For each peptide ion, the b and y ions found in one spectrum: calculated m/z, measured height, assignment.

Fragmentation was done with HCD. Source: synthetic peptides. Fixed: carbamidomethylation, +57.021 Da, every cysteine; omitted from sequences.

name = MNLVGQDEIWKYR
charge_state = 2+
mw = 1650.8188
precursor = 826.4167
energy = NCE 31
Ion m/z | norm. int. | ion
1194.5902 | 100.0 | y9
246.0907 | 80.0 | b2
359.1747 | 68.0 | b3
1293.6586 | 33.0 | y10
1009.5101 | 19.0 | y7
647.3329 | 15.0 | y10++
894.4832 | 15.0 | y6
652.3566 | 14.0 | y4
597.7988 | 13.0 | y9++
703.8750 | 12.0 | y11++
1137.5687 | 12.0 | y8
338.1823 | 11.0 | y2
466.2773 | 10.0 | y3
175.1190 | 8.0 | y1
765.4406 | 8.0 | y5
1406.7427 | 7.0 | y11
458.2432 | 5.0 | b4
760.8964 | 5.0 | y12++
569.2880 | 2.0 | y8++
643.3232 | 1.0 | b6
887.3928 | 1.0 | b8
1520.7856 | 1.0 | y12

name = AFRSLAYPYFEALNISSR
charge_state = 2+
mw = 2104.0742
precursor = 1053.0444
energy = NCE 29
Ion m/z | norm. int. | ion
1296.6583 | 100.0 | y11
760.4312 | 58.0 | y7
375.2139 | 55.0 | b3
809.4304 | 55.0 | b7
175.1190 | 45.0 | y1
1345.6576 | 40.0 | b11
1459.7216 | 40.0 | y12
1036.5422 | 27.0 | y9
1530.7587 | 25.0 | y13
646.3671 | 23.0 | b6
462.2459 | 21.0 | b4
1730.8748 | 21.0 | y15
1643.8217 | 19.0 | b14
576.3100 | 16.0 | y5
708.8510 | 16.0 | b12++
1069.5465 | 16.0 | b9
673.3324 | 15.0 | b11++
349.1830 | 14.0 | y3
608.8111 | 11.0 | b10++
648.8328 | 11.0 | y11++
943.9916 | 11.0 | y16++
1216.6150 | 11.0 | b10
575.3300 | 10.0 | b5
262.1510 | 9.0 | y2

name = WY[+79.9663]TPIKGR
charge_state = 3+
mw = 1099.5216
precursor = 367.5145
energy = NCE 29
Ion m/z | norm. int. | ion
360.2354 | 100.0 | y3
570.3722 | 77.0 | y5
285.6897 | 68.0 | y5++
232.1404 | 42.0 | y2
457.7284 | 25.0 | y7++
473.3195 | 25.0 | y4
175.1190 | 18.0 | y1
531.1639 | 18.0 | b3
336.2136 | 16.0 | y6++
430.1162 | 7.0 | b2
180.6213 | 2.0 | y3++
671.4199 | 2.0 | y6
237.1634 | 1.0 | y4++

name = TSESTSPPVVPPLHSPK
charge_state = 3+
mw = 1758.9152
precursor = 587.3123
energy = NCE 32
Ion m/z | norm. int. | ion
775.4461 | 100.0 | y7
584.3478 | 76.0 | y11++
388.2267 | 66.0 | y7++
189.0870 | 23.0 | b2
678.3933 | 22.0 | y6
874.5145 | 13.0 | y8
1070.6357 | 13.0 | y10
244.1656 | 9.0 | y2
535.8215 | 8.0 | y10++
886.4153 | 8.0 | b9
331.1976 | 7.0 | y3
339.7003 | 6.0 | y6++
690.2941 | 6.0 | b7
1167.6885 | 6.0 | y11
468.2565 | 5.0 | y4
593.2413 | 5.0 | b6
405.1616 | 4.0 | b4
581.3406 | 4.0 | y5
627.8639 | 4.0 | y12++
318.1296 | 3.0 | b3
437.7609 | 3.0 | y8++
973.5829 | 3.0 | y9
147.1128 | 2.0 | y1
787.3469 | 2.0 | b8
721.9037 | 1.0 | y14++

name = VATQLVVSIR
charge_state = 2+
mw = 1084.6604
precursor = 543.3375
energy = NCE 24
Ion m/z | norm. int. | ion
573.3719 | 100.0 | y5
686.4559 | 97.0 | y6
458.2847 | 84.0 | y8++
474.3035 | 60.0 | y4
915.5622 | 47.0 | y8
375.2350 | 41.0 | y3
171.1128 | 38.0 | b2
814.5145 | 36.0 | y7
513.3031 | 28.0 | b5
272.1605 | 16.0 | b3
612.3715 | 16.0 | b6
986.5993 | 15.0 | y9
400.2191 | 14.0 | b4
407.7609 | 11.0 | y7++
175.1190 | 8.0 | y1
288.2030 | 7.0 | y2
493.8033 | 6.0 | y9++
711.4399 | 6.0 | b7

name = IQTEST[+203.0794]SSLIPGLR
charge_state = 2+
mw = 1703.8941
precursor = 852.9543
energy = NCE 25
Ion m/z | norm. int. | ion
442.2773 | 100.0 | y4
242.1499 | 32.0 | b2
555.3613 | 13.0 | y5
1463.7588 | 12.0 | y12
842.5094 | 11.0 | y8
343.1976 | 7.0 | b3
755.4774 | 7.0 | y7
1233.6685 | 7.0 | y10
472.2402 | 6.0 | b4
668.4454 | 6.0 | y6
1146.6365 | 4.0 | y9
1362.7111 | 4.0 | y11
175.1190 | 2.0 | y1
345.2245 | 2.0 | y3
559.2722 | 2.0 | b5

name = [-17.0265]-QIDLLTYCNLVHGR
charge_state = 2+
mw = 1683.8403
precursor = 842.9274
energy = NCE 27
Ion m/z | norm. int. | ion
453.2344 | 100.0 | b4
1119.5364 | 96.0 | y9
369.1993 | 82.0 | y3
1018.4887 | 56.0 | y8
232.1404 | 54.0 | y2
855.4254 | 52.0 | y7
560.2719 | 33.0 | y9++
566.3184 | 32.0 | b5
468.2677 | 31.0 | y4
667.3661 | 31.0 | b6
616.8138 | 27.0 | y10++
340.1503 | 24.0 | b3
1232.6205 | 22.0 | y10
673.3559 | 19.0 | y11++
695.3947 | 18.0 | y6
1217.5870 | 12.0 | b10
509.7480 | 10.0 | y8++
581.3518 | 10.0 | y5
730.8694 | 8.0 | y12++
1453.7144 | 7.0 | b12
175.1190 | 6.0 | y1
225.1234 | 3.0 | b2
428.2163 | 3.0 | y7++
830.4294 | 3.0 | b7
1316.6555 | 1.0 | b11
1510.7358 | 1.0 | b13

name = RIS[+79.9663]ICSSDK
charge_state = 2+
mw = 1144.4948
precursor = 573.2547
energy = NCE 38
Ion m/z | norm. int. | ion
147.1128 | 100.0 | y1
262.1397 | 52.0 | y2
349.1718 | 27.0 | y3
436.2038 | 22.0 | y4
270.1924 | 18.0 | b2
596.2344 | 11.0 | y5
709.3185 | 9.0 | y6
710.3055 | 7.0 | b5
550.2749 | 4.0 | b4
797.3375 | 3.0 | b6

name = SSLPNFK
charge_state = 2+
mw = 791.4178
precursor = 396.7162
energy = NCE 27
Ion m/z | norm. int. | ion
505.2769 | 100.0 | y4
618.3610 | 26.0 | y5
175.0713 | 17.0 | b2
294.1812 | 13.0 | y2
705.3930 | 9.0 | y6
408.2242 | 8.0 | y3
309.6841 | 5.0 | y5++
147.1128 | 4.0 | y1
253.1421 | 4.0 | y4++